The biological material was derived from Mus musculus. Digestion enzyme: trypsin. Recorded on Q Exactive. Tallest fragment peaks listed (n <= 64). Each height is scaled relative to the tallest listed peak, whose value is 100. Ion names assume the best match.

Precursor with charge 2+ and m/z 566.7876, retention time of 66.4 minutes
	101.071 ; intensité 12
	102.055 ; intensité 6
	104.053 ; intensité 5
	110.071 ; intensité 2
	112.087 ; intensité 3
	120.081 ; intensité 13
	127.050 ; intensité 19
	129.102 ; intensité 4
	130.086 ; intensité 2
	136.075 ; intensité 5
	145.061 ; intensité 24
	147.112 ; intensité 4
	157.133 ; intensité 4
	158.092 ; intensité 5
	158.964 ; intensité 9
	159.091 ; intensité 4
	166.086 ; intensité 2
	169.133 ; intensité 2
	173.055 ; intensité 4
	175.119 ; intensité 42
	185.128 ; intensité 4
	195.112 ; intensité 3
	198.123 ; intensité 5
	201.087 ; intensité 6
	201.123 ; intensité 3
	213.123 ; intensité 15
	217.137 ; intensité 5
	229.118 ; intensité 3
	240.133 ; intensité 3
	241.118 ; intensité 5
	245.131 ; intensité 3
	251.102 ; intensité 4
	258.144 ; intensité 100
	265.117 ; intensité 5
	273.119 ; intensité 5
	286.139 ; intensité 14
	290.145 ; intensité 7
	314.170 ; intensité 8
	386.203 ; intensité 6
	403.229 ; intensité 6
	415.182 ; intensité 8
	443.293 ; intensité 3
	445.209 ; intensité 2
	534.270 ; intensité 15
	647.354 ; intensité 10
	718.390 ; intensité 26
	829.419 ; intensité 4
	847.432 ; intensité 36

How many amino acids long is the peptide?
The peptide has 9 residues.

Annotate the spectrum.
102.06: imm(E)
104.05: imm(M)
112.09: imm(R-NH3)
145.06: a(1)
157.13: internal AL-CO
158.09: y(1)-NH3
173.06: b(1)
175.12: y(1)
185.13: internal AL
201.09: internal EA
201.12: internal LD-CO
217.14: internal LM-CO
229.12: internal LD
245.13: internal LM
258.14: a(2)
273.12: y(2)-NH3
286.14: b(2)
290.15: y(2)
314.17: internal LEA
386.20: y(3)-NH3
403.23: y(3)
415.18: b(3)
445.21: internal EALM
534.27: y(4)
647.35: y(5)
718.39: y(6)
829.42: y(7)-H2O
847.43: y(7)

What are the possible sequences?
(cam)-DLEALMLDR
Match confidence: 85%
Runners-up: none

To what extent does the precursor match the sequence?
Compared with the calculated m/z (566.7870), the error amounts to +1.1 ppm.

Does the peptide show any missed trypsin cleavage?
No site was missed.

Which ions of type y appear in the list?
y1, y2, y3, y4, y5, y6 and y7.

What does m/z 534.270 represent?
m/z 534.270 = y(4); the last 4 residues (MLDR), charge 1+.